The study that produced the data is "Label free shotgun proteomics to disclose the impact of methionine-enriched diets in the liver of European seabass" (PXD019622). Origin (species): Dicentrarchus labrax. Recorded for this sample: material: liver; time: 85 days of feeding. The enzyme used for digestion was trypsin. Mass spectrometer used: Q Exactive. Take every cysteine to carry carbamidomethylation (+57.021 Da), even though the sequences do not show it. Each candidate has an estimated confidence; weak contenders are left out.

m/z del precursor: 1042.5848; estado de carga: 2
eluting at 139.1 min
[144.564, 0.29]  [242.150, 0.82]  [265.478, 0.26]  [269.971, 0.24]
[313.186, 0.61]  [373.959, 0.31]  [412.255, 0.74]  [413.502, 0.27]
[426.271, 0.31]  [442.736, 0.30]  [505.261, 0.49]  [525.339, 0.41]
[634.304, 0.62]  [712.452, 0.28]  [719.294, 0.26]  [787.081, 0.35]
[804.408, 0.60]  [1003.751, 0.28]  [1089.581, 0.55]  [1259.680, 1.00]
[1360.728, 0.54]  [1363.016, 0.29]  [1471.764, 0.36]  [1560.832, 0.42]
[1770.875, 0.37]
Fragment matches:
* 505.261 = y4
* 634.304 = y5
* 804.408 = y7
* 1089.581 = y10
* 1259.680 = y12
* 1360.728 = y13
* 242.150 = b3
* 412.255 = b5
* 525.339 = b6
* 1471.764 = y14-17
* 313.186 = internal-LAQ
Top hit: GIAVALAQTGLSVVAVETQEK
Posterior probability: 0.90
Not ruled out: n/a
Error: +1.2 ppm
Share of listed intensity explained: 62%
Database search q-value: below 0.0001
Neutral mass: 2083.155 Da
Residues whose order the peaks leave open: G1-A3, V4-A5, A7-Q8, G10-L11, S12-V14, A15-V16, T18-K21